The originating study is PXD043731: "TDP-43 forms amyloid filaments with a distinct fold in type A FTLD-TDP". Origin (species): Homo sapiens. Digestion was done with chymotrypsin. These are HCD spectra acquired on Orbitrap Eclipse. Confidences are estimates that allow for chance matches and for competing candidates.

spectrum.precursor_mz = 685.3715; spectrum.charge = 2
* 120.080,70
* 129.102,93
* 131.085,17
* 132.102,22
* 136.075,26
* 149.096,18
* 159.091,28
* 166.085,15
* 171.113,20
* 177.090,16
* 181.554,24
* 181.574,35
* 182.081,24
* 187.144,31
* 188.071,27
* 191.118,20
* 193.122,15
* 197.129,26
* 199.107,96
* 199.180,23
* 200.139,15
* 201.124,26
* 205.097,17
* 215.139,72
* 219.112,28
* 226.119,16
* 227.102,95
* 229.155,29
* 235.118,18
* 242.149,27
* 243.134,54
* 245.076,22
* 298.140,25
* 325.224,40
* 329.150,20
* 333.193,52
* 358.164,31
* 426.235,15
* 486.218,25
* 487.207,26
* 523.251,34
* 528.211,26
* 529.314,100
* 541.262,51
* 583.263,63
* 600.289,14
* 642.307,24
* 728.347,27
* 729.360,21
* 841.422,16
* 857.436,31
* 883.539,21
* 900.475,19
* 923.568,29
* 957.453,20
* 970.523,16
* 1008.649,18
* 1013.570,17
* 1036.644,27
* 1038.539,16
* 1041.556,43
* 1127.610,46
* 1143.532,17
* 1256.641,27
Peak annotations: 205.097 = y(1)+, 333.193 = y(2)+, 529.314 = y(4)+, 883.539 = y(7)+, 1127.610 = y(9)+, 243.134 = b(2)+, 358.164 = b(3)+, 487.207 = b(4)+, 600.289 = b(5)+, 728.347 = b(6)+, 215.139 = a(2)+, 325.224 = PVK internal, 486.218 = DELQ internal, 159.091 = immonium W
Call: IEDELQIPVKW (0.99)
PTMs: none
Mass error: -0.3 ppm
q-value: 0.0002
Protein: Adenylosuccinate synthetase isozyme 2 (ADSS2, P30520)
Location: 432-442
Species: Homo sapiens